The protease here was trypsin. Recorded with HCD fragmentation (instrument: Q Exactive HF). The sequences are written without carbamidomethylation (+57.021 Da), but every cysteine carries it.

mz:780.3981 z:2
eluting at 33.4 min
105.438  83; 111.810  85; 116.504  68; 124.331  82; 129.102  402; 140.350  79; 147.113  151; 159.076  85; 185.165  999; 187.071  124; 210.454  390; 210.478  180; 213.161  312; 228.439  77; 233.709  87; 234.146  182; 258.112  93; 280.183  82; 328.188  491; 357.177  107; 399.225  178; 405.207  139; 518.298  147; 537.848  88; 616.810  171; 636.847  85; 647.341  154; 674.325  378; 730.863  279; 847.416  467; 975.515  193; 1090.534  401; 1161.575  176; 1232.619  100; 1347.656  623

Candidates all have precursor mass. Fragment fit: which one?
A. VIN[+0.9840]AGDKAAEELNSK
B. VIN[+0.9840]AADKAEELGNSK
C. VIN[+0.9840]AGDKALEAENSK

Choice B, VIN[+0.9840]AADKAEELGNSK. Matched b and y ions stand at 11 for A, 17 for B and 11 for C.

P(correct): 99%
Fragment ions: y1-H2O at 129.102; y1 at 147.113; int N[+0.9840]A-CO at 159.076; a2 at 185.165; int N[+0.9840]A at 187.071; b2 at 213.161; y2 at 234.146; int N[+0.9840]AA at 258.112; b3 at 328.188; b4 at 399.225; y4 at 405.207; y5 at 518.298; y12++ at 616.810; y6 at 647.341; y13++ at 674.325; y14++ at 730.863; y8 at 847.416; y9 at 975.515; y10 at 1090.534; y11 at 1161.575; y12 at 1232.619; y13 at 1347.656